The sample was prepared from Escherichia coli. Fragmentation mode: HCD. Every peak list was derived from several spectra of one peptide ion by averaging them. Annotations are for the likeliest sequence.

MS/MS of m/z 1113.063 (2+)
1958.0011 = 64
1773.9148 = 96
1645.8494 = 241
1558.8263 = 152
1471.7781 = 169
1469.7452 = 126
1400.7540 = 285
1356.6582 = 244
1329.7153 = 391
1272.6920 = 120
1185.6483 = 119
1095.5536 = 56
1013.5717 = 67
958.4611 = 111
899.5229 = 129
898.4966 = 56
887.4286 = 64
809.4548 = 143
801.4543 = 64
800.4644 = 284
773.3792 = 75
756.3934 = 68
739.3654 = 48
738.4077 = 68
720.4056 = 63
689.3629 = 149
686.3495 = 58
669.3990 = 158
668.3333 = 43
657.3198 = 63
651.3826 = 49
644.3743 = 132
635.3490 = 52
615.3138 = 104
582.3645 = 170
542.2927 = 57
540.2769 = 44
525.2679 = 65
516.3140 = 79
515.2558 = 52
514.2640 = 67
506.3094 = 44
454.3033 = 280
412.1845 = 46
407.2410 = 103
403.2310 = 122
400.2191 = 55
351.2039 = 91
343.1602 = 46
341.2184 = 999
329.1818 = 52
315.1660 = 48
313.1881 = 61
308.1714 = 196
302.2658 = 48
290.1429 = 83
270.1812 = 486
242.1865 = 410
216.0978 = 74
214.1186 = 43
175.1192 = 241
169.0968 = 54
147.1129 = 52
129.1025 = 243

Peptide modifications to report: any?
No, nothing to report.

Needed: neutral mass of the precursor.
In daltons, 2224.111, from (m/z − 1.00728) × 2.

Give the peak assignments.
147.1129 [y1]; 351.2039 [y3]; 514.2640 [y4]; 615.3138 [y5]; 686.3495 [y6]; 773.3792 [y7]; 887.4286 [y8]; 958.4611 [y9]; 1356.6582 [y13]; 1469.7452 [y14]; 214.1186 [b3]; 315.1660 [b4]; 542.2927 [b6]; 657.3198 [b7]; 756.3934 [b8]; 129.1025 [y1-H2O]; 668.3333 [y6-H2O]; 412.1845 [b5-NH3]; 525.2679 [b6-NH3]; 739.3654 [b8-NH3]

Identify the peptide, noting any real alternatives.
AAATNLDVIGNNIANSATYGFK
Est. probability: 99%
Next best: n/a

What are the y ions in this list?
y1, y3, y4, y5, y6, y7, y8, y9, y13 and y14.

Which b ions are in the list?
b3, b4, b6, b7 and b8.